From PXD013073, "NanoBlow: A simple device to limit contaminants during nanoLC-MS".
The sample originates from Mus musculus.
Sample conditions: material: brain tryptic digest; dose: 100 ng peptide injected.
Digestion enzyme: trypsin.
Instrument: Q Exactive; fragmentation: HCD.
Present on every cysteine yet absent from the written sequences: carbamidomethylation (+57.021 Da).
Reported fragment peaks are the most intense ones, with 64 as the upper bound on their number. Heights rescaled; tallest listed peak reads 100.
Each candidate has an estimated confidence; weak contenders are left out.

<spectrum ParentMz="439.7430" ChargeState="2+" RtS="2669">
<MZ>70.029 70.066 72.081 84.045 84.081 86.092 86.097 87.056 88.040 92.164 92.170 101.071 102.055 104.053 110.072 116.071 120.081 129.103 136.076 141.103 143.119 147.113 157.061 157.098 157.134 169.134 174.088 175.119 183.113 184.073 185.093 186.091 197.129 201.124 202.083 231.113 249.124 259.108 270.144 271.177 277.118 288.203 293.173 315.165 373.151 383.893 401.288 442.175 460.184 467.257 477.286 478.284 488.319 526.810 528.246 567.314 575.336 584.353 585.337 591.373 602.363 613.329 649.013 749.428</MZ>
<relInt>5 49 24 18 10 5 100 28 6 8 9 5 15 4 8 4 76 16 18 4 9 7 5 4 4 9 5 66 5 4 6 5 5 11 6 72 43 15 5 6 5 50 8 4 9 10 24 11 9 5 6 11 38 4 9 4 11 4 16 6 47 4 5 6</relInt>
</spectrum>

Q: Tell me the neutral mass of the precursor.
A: 877.471 Da, which is the difference m/z − 1.00728 multiplied by 2.

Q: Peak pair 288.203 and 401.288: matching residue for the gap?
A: Between the peaks lies a gap of 113.085, matching leucine or isoleucine (L/I), for which the residue mass is 113.084.

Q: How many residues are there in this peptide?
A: 7 amino acid residues.

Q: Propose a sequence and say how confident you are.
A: EFNSLIR, confident, 99%

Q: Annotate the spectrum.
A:
  86.097 imm. L/I
  120.081 imm. F
  175.119 y1
  288.203 y2
  602.363 y5
  249.124 a2
  488.319 y4
  87.056 imm. N
  401.288 y3
  84.045 imm. E-H2O
  585.337 y5-NH3
  259.108 b2-H2O
  102.055 a1
  201.124 int SL
  460.184 b4-H2O
  373.151 b3-H2O
  293.173 y5-NH3^2
  271.177 y2-NH3
  749.428 y6
  202.083 int NS
  183.113 int SL-H2O
  174.088 int NS-CO
  277.118 b2
  584.353 y5-H2O
  184.073 int NS-H2O
  315.165 int NSL

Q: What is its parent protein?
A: Plasma membrane calcium-transporting ATPase 4 (Atp2b4, Q6Q477), residues 727 to 733.

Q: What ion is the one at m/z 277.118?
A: At m/z 277.118: b2, corresponding to the first 2 residues (EF), charge 1+.

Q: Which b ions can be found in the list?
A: b2.